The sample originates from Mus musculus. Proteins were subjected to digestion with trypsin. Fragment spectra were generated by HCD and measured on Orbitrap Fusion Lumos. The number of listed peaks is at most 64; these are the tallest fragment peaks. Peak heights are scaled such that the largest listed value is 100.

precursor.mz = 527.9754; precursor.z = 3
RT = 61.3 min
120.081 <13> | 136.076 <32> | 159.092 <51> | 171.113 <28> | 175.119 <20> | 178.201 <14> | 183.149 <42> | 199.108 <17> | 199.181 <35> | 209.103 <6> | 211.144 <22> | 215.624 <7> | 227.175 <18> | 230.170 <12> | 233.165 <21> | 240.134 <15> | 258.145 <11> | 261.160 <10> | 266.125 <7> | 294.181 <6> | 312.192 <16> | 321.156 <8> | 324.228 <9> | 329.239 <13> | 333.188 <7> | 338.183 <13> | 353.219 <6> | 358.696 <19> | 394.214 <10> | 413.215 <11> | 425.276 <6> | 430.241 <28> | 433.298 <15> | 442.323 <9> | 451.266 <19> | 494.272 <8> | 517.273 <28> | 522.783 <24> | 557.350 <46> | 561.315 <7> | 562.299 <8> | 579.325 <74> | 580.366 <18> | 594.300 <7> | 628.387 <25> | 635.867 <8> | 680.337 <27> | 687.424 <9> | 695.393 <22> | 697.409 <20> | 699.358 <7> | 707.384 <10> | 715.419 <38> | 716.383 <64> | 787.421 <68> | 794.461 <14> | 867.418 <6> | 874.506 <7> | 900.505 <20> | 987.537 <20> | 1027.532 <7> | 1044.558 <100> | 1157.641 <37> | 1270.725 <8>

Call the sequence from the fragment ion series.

For precursor m/z 527.9754 and charge 3+: neutral mass 1580.904 Da.

Start at 19.018 (water plus a proton) and follow the y series from the C-terminus:
y1 175.119: +156.101 = R
y2 338.183: +163.064 = Y
y3 451.266: +113.083 = L/I
y4 579.325: +128.059 = Q
y5 716.383: +137.058 = H
y6 787.421: +71.038 = A
y7 900.505: +113.084 = L/I
y8 987.537: +87.032 = S
y9 1044.558: +57.021 = G
y10 1157.641: +113.083 = L/I
y11 1270.725: +113.084 = L/I
Final y -> MH+: 311.19 = an unassigned stretch

The b ions, taken from the N-terminus, build up from a proton (1.007):
b2 199.108: +198.101 = perhaps P + T (order unknown)
b3 312.192: +113.084 = L/I
b4 425.276: +113.084 = L/I

Together the steps give <198.101>LLLGSLAHQLYR, with each open stretch written as its mass. Any L could be I.

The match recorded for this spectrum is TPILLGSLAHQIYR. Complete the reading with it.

198.101 Da is TP, whose residues add up to 198.100.
The peptide's calculated mass is 1580.904 Da.

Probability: 99%
Annotation: y1 (175.119), y2 (338.183), y3 (451.266), y4 (579.325), y5 (716.383), y5^2 (358.696), y6 (787.421), y6^2 (394.214), y7 (900.505), y8 (987.537), y8^2 (494.272), y9 (1044.558), y9^2 (522.783), y10 (1157.641), y11 (1270.725), y11^2 (635.867), b2 (199.108), b3 (312.192), b4 (425.276), y2-17 (321.156), y4-18 (561.315), y4-17 (562.299), y5-17 (699.358), y9-17 (1027.532), b3-18 (294.181), b13-18^2 (695.393), a2 (171.113), internal PI-28 (183.149), internal IL-28 (199.181), internal AH (209.103), internal PI (211.144), internal IL (227.175), internal LGS-18 (240.134), internal LGS (258.145), internal HQ (266.125), internal PIL (324.228), imm. Y (136.076)